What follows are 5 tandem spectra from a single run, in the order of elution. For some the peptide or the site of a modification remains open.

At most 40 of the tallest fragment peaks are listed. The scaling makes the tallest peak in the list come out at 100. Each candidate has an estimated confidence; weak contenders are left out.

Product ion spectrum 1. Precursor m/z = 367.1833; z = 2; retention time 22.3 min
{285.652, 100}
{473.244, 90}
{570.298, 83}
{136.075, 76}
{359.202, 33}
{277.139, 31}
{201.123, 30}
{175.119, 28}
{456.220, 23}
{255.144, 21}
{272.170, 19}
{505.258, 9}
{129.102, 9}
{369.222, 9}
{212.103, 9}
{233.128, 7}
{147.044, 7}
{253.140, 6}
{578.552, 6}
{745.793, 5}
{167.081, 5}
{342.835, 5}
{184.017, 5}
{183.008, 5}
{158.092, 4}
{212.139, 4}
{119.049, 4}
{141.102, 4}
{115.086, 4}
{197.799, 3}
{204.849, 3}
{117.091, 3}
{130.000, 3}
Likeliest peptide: YPNSPR
Certainty: confident
Backbone bonds with an ion: 5 of 5 | From protein: Beta-1,4-glucuronyltransferase 1 (B4GAT1, O43505) | Observed mass: 732.352 Da
Ion assignments: 136.075: Y immonium, 158.092: y1-NH3, 175.119: y1, 212.103: internal-PN, 233.128: a2, 255.144: y2-NH3, 272.170: y2, 277.139: y5-NH3^2, 285.652: y5^2, 359.202: y3, 456.220: y4-NH3, 473.244: y4, 570.298: y5

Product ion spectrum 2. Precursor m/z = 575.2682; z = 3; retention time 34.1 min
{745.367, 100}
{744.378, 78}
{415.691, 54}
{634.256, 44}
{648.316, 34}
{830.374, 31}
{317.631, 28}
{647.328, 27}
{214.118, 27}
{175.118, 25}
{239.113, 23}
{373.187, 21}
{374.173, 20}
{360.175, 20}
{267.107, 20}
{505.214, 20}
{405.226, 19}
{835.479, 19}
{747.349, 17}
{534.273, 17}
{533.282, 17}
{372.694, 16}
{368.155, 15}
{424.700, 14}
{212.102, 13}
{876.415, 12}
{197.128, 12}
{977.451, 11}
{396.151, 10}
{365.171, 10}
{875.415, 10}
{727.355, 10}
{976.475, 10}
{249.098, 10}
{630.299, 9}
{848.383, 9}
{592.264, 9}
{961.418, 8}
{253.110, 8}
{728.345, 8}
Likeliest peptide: THEHEITMPNQMVR as its M+1 isotope
Certainty: tentative
Other possibilities: THEHEITMPN[Deamidated]QMVR - doubtful; THEHEITMPNQ[Deamidated]MVR - doubtful
From protein: Gamma-aminobutyric acid receptor subunit epsilon (GABRE, P78334) | Observed mass: 1722.783 Da (M+1 peak)
Ion assignments for the leading candidate: 175.118: y1, 212.102: internal-PN, 239.113: b2, 249.098: internal-HE-H2O, 253.110: b4^2, 267.107: internal-HE, 317.631: b5^2, 365.171: b6-H2O^2, 368.155: b3, 372.694: y6^2, 374.173: b6^2, 396.151: internal-EHE, 405.226: y3, 415.691: b7-H2O^2, 424.700: b7^2, 505.214: b4, 533.282: y4, 630.299: y5-NH3, 634.256: b5, 647.328: y5, 727.355: y6-NH3, 744.378: y6, 830.374: b7-H2O, 848.383: b7, 875.415: y7, 876.415: y7 iso1, 961.418: b8-H2O, 976.475: y8

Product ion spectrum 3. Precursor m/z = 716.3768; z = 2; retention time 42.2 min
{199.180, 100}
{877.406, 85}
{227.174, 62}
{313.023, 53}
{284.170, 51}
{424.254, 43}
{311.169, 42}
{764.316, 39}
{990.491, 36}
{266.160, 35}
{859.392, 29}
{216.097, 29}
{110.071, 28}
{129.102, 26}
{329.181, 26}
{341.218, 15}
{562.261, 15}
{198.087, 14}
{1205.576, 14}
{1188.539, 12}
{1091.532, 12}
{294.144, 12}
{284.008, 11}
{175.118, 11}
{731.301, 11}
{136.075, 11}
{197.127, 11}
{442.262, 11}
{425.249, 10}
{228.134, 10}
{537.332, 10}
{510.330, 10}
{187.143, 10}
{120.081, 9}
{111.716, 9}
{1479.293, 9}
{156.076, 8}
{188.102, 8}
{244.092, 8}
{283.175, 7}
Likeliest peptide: ILNTILSN[Deamidated]YDHK
Certainty: confident
Backbone bonds with an ion: 7 of 11 | From protein: Gamma-aminobutyric acid receptor subunit epsilon (GABRE, P78334) | Observed mass: 1430.739 Da
Ion assignments: 110.071: H immonium, 129.102: y1-H2O, 136.075: Y immonium, 188.102: internal-NT-CO, 198.087: internal-NT-H2O, 199.180: a2, 216.097: internal-NT, 227.174: b2, 228.134: internal-LN, 266.160: y2-H2O, 284.170: y2, 311.169: internal-LNT-H2O, 329.181: internal-LNT, 341.218: b3, 424.254: b4-H2O, 442.262: b4, 537.332: b5-H2O, 562.261: y4, 764.316: y6, 859.392: y7-H2O, 877.406: y7, 990.491: y8, 1091.532: y9, 1188.539: y10-NH3, 1205.576: y10

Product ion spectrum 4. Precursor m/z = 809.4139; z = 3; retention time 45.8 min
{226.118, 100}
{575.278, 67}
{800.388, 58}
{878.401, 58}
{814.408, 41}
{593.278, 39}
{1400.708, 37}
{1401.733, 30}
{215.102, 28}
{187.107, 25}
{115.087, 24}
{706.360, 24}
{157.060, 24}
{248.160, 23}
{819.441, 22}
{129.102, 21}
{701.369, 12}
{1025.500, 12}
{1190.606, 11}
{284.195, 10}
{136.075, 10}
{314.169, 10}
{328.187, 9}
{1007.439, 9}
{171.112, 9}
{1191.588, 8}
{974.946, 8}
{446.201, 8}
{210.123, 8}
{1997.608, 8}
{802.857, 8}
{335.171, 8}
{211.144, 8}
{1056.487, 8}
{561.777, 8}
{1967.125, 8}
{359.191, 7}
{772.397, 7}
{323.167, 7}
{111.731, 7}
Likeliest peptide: [Acetyl]-DVVYGPQPQPLENQLLSEETK
Certainty: fairly confident
Backbone bonds with an ion: 6 of 20 | From protein: Gamma-aminobutyric acid receptor subunit epsilon (GABRE, P78334) | Observed mass: 2425.220 Da
Ion assignments: 129.102: y1-H2O, 136.075: Y immonium, 248.160: y2, 328.187: a3, 359.191: y3-H2O, 446.201: internal-YGPQ, 575.278: y5-H2O, 593.278: y5, 706.360: y6, 819.441: y7, 1190.606: y10, 1400.708: y12

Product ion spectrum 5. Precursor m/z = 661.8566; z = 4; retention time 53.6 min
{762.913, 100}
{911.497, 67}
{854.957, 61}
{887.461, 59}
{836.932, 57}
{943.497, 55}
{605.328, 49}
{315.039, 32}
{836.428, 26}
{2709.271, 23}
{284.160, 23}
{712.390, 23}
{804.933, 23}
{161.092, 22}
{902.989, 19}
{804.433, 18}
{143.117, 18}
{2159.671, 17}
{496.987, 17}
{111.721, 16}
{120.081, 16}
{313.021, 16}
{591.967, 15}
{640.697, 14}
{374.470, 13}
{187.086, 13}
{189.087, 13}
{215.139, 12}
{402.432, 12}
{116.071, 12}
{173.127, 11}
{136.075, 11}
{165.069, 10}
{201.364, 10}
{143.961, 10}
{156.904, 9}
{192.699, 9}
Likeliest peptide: TSLGITSVLTM[Oxidation]TTLGTFSRKNFPR
Certainty: fairly confident
Backbone bonds with an ion: 6 of 23 | From protein: Gamma-aminobutyric acid receptor subunit epsilon (GABRE, P78334) | Observed mass: 2643.397 Da
Ion assignments: 120.081: F immonium, 161.092: a2, 189.087: b2, 284.160: b3-H2O, 605.328: y10^2, 712.390: y12^2, 762.913: y13^2, 804.433: y14-CH4SO^2, 804.933: y14-CH4SO^2 iso1, 836.428: y14^2, 911.497: y16-CH4SO^2, 943.497: y16^2

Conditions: Sample species: Homo sapiens. The digestion used trypsin. Fragmented using HCD.